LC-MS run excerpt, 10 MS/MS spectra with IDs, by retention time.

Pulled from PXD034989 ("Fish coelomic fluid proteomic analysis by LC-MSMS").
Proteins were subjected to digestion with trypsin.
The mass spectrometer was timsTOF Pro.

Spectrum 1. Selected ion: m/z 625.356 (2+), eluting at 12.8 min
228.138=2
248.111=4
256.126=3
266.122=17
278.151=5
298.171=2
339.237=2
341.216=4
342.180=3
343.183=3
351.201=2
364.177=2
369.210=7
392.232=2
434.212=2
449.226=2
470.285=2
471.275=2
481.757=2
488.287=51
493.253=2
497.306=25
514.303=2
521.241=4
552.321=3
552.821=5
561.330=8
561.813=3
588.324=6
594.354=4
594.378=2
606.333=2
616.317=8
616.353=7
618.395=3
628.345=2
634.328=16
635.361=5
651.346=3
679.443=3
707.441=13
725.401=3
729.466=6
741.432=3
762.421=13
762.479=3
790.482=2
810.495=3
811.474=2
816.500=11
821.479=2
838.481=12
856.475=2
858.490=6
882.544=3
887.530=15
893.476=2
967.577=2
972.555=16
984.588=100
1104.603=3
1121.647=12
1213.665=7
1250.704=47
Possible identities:
1. AGHPAKLSKQGR (confidence 0.90)
Neutral mass: 1248.697 Da
Order not fixed by the main ion series: A1-G2, K6-S8, K9-R12
Fragment assignments:
- 248.111: b3-H2O
- 266.122: b3
- 434.212: b5
- 488.287: y4
- 497.306: internal PAKLS
- 552.321: y10-H2O(2+)
- 561.330: y10(2+)
- 616.353: precursor-H2O(2+)
- 762.421: b8
- 816.500: y7
- 887.530: y8
- 984.588: y9
- 1121.647: y10

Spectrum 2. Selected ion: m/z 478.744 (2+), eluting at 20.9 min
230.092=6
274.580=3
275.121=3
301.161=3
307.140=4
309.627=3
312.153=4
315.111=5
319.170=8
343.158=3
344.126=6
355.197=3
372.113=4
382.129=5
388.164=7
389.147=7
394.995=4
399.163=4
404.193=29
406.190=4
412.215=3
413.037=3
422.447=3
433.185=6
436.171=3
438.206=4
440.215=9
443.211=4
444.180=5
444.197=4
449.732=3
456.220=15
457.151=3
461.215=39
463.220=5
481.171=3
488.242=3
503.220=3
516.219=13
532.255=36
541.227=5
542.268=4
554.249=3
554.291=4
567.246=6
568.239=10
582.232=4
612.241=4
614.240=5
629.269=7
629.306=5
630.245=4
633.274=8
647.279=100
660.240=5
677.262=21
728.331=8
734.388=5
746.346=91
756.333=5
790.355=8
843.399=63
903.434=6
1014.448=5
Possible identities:
1. LPVDAGPC[Carbamidomethyl]K (confidence 0.99)
Neutral mass: 955.473 Da
Order not fixed by the main ion series: C8-K9
Fragment assignments:
- 307.140: y2
- 312.153: internal PVD
- 315.111: internal GPC[Carbamidomethyl]
- 343.158: internal VDAG
- 404.193: y3
- 461.215: y4
- 532.255: y5
- 629.269: y6-H2O
- 630.245: y6-NH3
- 647.279: y6
- 728.331: y7-H2O
- 746.346: y7
- 843.399: y8

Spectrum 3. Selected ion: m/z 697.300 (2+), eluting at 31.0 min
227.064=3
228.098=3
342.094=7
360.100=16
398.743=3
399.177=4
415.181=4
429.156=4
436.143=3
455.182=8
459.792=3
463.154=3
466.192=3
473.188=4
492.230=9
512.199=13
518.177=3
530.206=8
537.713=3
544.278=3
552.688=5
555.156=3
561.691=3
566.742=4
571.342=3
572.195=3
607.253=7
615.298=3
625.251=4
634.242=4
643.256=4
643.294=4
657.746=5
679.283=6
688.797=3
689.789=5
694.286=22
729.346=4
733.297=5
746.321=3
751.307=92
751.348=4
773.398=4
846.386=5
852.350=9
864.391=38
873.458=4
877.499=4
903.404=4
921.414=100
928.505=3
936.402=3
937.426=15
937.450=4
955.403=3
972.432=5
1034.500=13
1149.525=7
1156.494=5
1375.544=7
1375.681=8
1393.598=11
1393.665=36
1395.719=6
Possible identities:
1. EDDLGLGSDEESK (confidence 0.99)
Neutral mass: 1392.585 Da
Order not fixed by the main ion series: E1-D2, E10-K13
Fragment assignments:
- 227.064: b2-H2O
- 342.094: b3-H2O
- 360.100: b3
- 455.182: b4-H2O
- 473.188: b4
- 492.230: y4
- 512.199: b5-H2O
- 530.206: b5
- 607.253: y5
- 615.298: a6
- 643.294: b6
- 688.797: precursor-NH3(2+)
- 694.286: y6
- 733.297: y7-H2O
- 751.307: y7
- 846.386: y8-H2O
- 864.391: y8
- 903.404: y9-H2O
- 921.414: y9
- 1034.500: y10
- 1149.525: y11
- 1393.598: precursor

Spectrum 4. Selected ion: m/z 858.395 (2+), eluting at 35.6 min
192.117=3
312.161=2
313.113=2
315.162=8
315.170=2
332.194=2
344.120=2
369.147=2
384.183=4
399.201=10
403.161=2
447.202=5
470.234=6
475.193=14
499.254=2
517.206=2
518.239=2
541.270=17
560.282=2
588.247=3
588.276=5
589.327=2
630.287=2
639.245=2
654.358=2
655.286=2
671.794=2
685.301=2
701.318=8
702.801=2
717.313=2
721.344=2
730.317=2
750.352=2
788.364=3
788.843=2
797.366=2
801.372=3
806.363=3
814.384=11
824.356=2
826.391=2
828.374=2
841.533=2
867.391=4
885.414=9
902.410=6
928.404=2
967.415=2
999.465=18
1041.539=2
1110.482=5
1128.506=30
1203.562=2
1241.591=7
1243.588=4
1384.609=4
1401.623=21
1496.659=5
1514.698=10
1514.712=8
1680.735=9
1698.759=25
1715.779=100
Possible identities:
1. NSLC[Carbamidomethyl]IENAC[Carbamidomethyl]IAAHDK (confidence 0.99)
Neutral mass: 1714.775 Da
Order not fixed by the main ion series: H13-K15
Fragment assignments:
- 315.170: b3
- 399.201: y3
- 403.161: internal C[Carbamidomethyl]IE
- 447.202: a4
- 470.234: y4
- 475.193: b4
- 517.206: internal C[Carbamidomethyl]IEN
- 541.270: y5
- 560.282: a5
- 588.276: b5
- 654.358: y6
- 701.318: y12(2+)
- 717.313: b6
- 797.366: y7-NH3
- 801.372: y14(2+)
- 814.384: y7
- 885.414: y8
- 902.410: b8
- 999.465: y9
- 1110.482: y10-H2O
- 1128.506: y10
- 1241.591: y11
- 1384.609: y12-NH3
- 1401.623: y12
- 1514.712: y13
- 1715.779: precursor

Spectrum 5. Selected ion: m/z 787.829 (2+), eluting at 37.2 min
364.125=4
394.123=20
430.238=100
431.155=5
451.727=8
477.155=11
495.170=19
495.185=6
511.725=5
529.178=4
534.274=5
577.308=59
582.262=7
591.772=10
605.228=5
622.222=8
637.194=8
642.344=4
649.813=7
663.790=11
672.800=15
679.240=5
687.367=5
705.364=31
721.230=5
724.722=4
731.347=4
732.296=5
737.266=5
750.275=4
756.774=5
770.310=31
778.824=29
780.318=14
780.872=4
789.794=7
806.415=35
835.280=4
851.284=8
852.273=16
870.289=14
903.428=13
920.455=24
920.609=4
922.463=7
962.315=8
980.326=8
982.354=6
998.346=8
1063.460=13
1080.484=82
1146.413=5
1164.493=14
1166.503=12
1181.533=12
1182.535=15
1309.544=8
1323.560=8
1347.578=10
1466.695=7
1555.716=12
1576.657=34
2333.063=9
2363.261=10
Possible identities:
1. DDYTC[Carbamidomethyl]NTQFPSAR (confidence 0.99)
Neutral mass: 1573.643 Da
Order not fixed by the main ion series: P10-R13
Fragment assignments:
- 394.123: b3
- 430.238: y4
- 451.727: y8-H2O(2+)
- 477.155: b4-H2O
- 495.170: b4
- 577.308: y5
- 582.262: y10-H2O(2+)
- 637.194: b5-H2O
- 663.790: y11-H2O(2+)
- 672.800: y11(2+)
- 705.364: y6
- 778.824: precursor-H2O(2+)
- 806.415: y7
- 852.273: b7-H2O
- 870.289: b7
- 903.428: y8-NH3
- 920.455: y8
- 998.346: b8
- 1063.460: y9-NH3
- 1080.484: y9
- 1181.533: y10
- 1182.535: y10 13C

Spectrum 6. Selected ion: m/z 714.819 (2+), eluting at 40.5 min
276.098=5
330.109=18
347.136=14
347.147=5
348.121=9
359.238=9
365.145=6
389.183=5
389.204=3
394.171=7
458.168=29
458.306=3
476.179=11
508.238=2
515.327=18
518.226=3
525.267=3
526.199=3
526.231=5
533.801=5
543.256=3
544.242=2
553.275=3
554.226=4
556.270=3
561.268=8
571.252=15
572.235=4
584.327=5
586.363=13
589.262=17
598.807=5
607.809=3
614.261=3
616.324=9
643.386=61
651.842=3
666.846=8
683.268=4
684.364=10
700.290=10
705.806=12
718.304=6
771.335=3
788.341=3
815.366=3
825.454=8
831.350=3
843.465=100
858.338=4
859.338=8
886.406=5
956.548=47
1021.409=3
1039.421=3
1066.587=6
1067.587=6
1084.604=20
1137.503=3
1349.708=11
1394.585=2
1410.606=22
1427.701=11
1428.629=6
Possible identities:
1. QYNHAFDYWGK (confidence 0.90)
Neutral mass: 1427.623 Da
Order not fixed by the main ion series: Q1-Y2, N3-H4, F6-D7, W9-K11
Fragment assignments:
- 526.199: b4-NH3
- 553.275: y4
- 614.261: b5
- 705.806: precursor-H2O(2+)
- 815.366: y6
- 858.338: b7-H2O
- 859.338: b7-NH3
- 886.406: y7
- 1021.409: b8-H2O
- 1039.421: b8
- 1137.503: y9
- 1428.629: precursor

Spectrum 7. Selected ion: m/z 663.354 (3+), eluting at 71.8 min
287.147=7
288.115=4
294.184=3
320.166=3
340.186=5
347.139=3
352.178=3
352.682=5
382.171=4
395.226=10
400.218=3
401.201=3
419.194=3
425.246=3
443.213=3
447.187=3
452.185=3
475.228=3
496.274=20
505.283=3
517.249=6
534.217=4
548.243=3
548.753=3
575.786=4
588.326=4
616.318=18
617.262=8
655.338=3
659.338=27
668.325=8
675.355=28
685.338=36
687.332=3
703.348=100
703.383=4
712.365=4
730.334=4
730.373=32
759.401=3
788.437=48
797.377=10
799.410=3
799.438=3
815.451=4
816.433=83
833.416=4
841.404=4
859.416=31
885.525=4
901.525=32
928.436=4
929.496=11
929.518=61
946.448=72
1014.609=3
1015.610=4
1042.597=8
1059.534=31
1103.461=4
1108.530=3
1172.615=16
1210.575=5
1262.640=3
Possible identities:
1. FRPSQSILISEAYTTFK (confidence 0.99)
Neutral mass: 1987.040 Da
Order not fixed by the main ion series: F1-Q5, F16-K17
Fragment assignments:
- 287.147: b2-NH3
- 288.115: internal SEA
- 294.184: y2
- 352.178: b6(2+)
- 395.226: y3
- 401.201: internal ISEA
- 496.274: y4
- 588.326: a5
- 616.318: b5
- 659.338: y5
- 675.355: a6
- 685.338: b6-H2O
- 703.348: b6
- 712.365: y6-H2O
- 730.373: y6
- 788.437: a7
- 799.410: b7-NH3
- 816.433: b7
- 841.404: y7-H2O
- 859.416: y7
- 901.525: a8
- 928.436: y8-H2O
- 929.518: b8
- 946.448: y8
- 1014.609: a9
- 1042.597: b9
- 1059.534: y9
- 1172.615: y10

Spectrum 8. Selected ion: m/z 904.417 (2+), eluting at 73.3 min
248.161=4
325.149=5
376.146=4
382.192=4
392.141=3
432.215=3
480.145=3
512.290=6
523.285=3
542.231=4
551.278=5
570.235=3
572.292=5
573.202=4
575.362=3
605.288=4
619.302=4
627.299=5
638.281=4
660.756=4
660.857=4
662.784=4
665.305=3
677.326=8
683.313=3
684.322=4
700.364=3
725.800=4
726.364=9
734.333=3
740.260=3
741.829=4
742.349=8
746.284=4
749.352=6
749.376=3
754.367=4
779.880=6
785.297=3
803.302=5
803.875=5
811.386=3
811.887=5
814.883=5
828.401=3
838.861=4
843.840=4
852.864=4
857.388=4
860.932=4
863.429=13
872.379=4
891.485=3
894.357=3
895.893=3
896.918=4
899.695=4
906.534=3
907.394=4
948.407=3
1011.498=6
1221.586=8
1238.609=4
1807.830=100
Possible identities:
1. [Gln->pyro-Glu]-QNVMNLDFHVSETYK (confidence 0.90)
Neutral mass: 1806.819 Da
Order not fixed by the main ion series: Q1-V3, M4-N5, D7-F8, S11-K15
Fragment assignments:
- 325.149: b3
- 432.215: y7(2+)
- 570.235: b5
- 627.299: y5
- 665.305: b6-H2O
- 683.313: b6
- 726.364: y6
- 742.349: y12(2+)
- 863.429: y7
- 895.893: precursor-NH3(2+)
- 1221.586: y10-NH3
- 1238.609: y10
- 1807.830: precursor

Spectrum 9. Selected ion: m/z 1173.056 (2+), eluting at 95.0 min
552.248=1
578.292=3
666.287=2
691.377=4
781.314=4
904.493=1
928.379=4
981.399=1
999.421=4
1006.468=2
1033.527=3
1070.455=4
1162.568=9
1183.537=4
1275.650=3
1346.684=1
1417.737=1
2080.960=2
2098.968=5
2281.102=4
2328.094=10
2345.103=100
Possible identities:
1. VFSM[Oxidation]ANDFAAIEENVLC[Carbamidomethyl]SALK (confidence 0.99)
Neutral mass: 2344.097 Da
Order not fixed by the main ion series: V1-F2, M4-A5, N14-V15, C17-K21
Fragment assignments:
- 552.248: b5
- 578.292: y5
- 666.287: b6
- 691.377: y6
- 781.314: b7
- 904.493: y8
- 928.379: b8
- 981.399: b9-H2O
- 999.421: b9
- 1006.468: y18(2+)
- 1033.527: y9
- 1070.455: b10
- 1162.568: y10
- 1183.537: b11
- 1275.650: y11
- 1346.684: y12
- 1417.737: y13
- 2080.960: y19-H2O
- 2098.968: y19
- 2345.103: precursor

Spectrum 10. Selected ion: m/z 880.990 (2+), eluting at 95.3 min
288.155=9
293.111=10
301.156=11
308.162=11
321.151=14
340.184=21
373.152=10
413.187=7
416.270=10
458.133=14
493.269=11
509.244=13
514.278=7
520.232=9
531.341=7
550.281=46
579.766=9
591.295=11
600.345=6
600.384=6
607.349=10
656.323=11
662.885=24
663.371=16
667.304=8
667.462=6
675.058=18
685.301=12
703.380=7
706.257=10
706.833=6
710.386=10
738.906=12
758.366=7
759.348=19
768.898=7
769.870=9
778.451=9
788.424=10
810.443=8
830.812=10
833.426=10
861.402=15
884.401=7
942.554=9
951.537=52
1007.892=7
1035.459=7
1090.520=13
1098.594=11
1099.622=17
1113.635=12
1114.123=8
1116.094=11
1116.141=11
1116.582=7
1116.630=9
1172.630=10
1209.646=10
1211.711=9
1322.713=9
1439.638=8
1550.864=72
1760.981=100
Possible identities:
1. [Gln->pyro-Glu]-QVPEILFPWHSVVVK (confidence 0.99)
Neutral mass: 1759.965 Da
Order not fixed by the main ion series: Q1-V2, P8-H10, S11-K15
Fragment assignments:
- 308.162: b3
- 340.184: internal PEI
- 531.341: y5
- 550.281: b5
- 662.885: y11(2+)
- 663.371: b6
- 810.443: b7
- 951.537: y8
- 1098.594: y9
- 1211.711: y10
- 1550.864: y13